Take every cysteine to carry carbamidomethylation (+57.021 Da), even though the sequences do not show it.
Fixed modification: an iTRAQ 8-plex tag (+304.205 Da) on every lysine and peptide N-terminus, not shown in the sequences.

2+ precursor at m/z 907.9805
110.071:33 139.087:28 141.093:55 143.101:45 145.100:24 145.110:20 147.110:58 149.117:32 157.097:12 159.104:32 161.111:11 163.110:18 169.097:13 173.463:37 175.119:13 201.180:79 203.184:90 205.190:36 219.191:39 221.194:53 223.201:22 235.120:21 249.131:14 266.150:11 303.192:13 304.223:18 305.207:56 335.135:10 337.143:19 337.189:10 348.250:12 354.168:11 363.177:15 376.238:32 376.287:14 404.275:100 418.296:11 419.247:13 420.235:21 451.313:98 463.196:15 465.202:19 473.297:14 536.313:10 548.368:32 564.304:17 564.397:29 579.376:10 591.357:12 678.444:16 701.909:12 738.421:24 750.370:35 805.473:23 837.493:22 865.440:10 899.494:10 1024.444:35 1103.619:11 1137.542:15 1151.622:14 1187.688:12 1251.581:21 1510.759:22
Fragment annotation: 376.287 is a1, 404.275 is b1, 451.313 is y1, 536.313 is a2, 564.304 is b2, 564.397 is y2, 678.444 is y3, 750.370 is b4, 1024.444 is b6, 1137.542 is b7, 1251.581 is b8
Matches:
1. VCADCNLNLK [secure, 99%]
PTMs: only the fixed ones; Calculated mass: 1813.9640 Da; Bonds covered: 7 of 9; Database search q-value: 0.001; Termini: one end was not made by the enzyme; Order not shown by the fragments: A3-D4, C5-N6

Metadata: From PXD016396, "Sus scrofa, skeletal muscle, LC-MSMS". The biological material was derived from Sus scrofa domesticus. Recorded for this sample: run type: fraction series; strain: Duroc x Landrace x Large White crossbred; material: longissimus dorsi skeletal muscle; multiplexed diets: control (1.31% lysine), lysine deficiency (0.83% lysine), lysine rescue, pooled reference; fraction: 14. The peptides come from proteins digested with trypsin. Instrument: Orbitrap Fusion, HCD.